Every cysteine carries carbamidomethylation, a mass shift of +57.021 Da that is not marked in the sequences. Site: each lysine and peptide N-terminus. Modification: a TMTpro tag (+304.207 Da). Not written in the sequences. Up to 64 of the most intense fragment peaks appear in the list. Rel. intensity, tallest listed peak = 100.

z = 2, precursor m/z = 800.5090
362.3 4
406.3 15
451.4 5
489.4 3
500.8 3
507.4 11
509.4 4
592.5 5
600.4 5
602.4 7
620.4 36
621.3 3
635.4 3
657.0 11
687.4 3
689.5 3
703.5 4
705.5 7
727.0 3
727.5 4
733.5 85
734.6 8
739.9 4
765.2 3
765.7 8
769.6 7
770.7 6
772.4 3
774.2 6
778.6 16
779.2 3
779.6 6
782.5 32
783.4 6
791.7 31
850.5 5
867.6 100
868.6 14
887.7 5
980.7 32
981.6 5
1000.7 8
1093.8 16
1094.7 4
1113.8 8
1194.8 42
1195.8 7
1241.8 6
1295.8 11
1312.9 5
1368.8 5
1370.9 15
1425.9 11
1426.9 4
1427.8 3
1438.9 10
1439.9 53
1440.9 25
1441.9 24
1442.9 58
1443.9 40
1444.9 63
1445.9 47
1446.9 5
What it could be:
- TTLLPGLLQALR (prob. 99%)
Mods: only the fixed ones | Precursor mass error: -0.6 ppm | Explained intensity: 50% | Source protein: Phenylalanine--tRNA ligase beta subunit (pheT, A0A291Q3X9) | Residues: 562-573 | Protein's organism: Streptomyces formicae | Neutral mass: 1599.003 Da | Residues the ladder does not order: P5-G6
Matched peaks:
362.3 4 n/a
406.3 15 b1
451.4 5 n/a
489.4 3 b2-H2O
500.8 3 n/a
507.4 11 b2
509.4 4 n/a
592.5 5 a3
600.4 5 y5
602.4 7 b3-H2O
620.4 36 b3
621.3 3 b3+i
635.4 3 n/a
657.0 11 n/a
687.4 3 n/a
689.5 3 n/a
703.5 4 n/a
705.5 7 a4
727.0 3 n/a
727.5 4 n/a
733.5 85 b4
734.6 8 b4+i
739.9 4 n/a
765.2 3 n/a
765.7 8 n/a
769.6 7 n/a
770.7 6 n/a
772.4 3 n/a
774.2 6 n/a
778.6 16 n/a
779.2 3 n/a
779.6 6 n/a
782.5 32 n/a
783.4 6 n/a
791.7 31 precursor-H2O(2+)
850.5 5 y8-NH3
867.6 100 y8
868.6 14 y8+i
887.7 5 b6
980.7 32 y9
981.6 5 y9+i
1000.7 8 b7
1093.8 16 y10
1094.7 4 y10+i
1113.8 8 b8
1194.8 42 y11
1195.8 7 y11+i
1241.8 6 b9
1295.8 11 b10-NH3
1312.9 5 b10
1368.8 5 n/a
1370.9 15 n/a
1425.9 11 b11
1426.9 4 b11+i
1427.8 3 n/a
1438.9 10 n/a
1439.9 53 n/a
1440.9 25 n/a
1441.9 24 n/a
1442.9 58 n/a
1443.9 40 n/a
1444.9 63 n/a
1445.9 47 n/a
1446.9 5 n/a

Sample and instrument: The sample derives from Streptomyces formicae. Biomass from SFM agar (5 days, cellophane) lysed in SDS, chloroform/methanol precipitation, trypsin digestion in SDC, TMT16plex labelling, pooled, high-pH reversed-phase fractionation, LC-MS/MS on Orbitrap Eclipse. Sample conditions: material: whole-cell biomass; medium: SFM agar; time: 5 days growth. Proteins were proteolysed with trypsin. Run on Orbitrap Eclipse, fragmented with CID. Low-resolution MS/MS; allow 0.5 m/z on fragment masses.